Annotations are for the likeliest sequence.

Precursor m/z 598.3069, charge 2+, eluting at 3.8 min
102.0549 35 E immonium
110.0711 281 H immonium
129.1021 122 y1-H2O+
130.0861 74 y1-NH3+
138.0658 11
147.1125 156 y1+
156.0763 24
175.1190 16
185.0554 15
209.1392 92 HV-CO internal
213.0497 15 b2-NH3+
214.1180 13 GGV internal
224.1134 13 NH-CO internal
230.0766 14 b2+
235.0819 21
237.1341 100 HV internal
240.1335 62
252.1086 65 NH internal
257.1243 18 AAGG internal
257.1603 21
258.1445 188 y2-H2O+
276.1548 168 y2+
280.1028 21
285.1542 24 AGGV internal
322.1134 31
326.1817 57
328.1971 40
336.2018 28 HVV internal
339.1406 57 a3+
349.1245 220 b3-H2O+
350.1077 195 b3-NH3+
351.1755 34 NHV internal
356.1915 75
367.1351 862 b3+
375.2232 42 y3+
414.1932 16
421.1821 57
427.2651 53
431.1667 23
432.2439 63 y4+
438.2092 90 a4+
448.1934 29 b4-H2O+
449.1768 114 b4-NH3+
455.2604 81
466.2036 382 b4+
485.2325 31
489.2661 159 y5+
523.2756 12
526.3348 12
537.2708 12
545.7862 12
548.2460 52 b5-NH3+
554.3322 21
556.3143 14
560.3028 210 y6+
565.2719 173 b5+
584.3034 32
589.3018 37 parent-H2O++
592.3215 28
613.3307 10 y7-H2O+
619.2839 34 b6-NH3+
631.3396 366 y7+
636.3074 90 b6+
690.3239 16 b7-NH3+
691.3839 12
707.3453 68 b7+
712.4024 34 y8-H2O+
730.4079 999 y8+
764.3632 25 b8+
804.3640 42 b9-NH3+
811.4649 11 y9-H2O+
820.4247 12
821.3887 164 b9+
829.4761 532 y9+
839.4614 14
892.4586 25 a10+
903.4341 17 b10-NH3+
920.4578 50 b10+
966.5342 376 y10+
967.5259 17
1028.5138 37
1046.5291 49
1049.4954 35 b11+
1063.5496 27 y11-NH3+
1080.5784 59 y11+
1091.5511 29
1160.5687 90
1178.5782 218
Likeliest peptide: DNHVVAAGGVEK (prob. 99%)
Chemical formula: C50H82N16O18
Precursor error: -0.0 ppm
Explained intensity: 85%
Cleavages seen: 11 of 11

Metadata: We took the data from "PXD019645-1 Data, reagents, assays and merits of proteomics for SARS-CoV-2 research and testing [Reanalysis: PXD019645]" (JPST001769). Enzyme used for proteolysis: trypsin. Spectrometer: Orbitrap Fusion Lumos.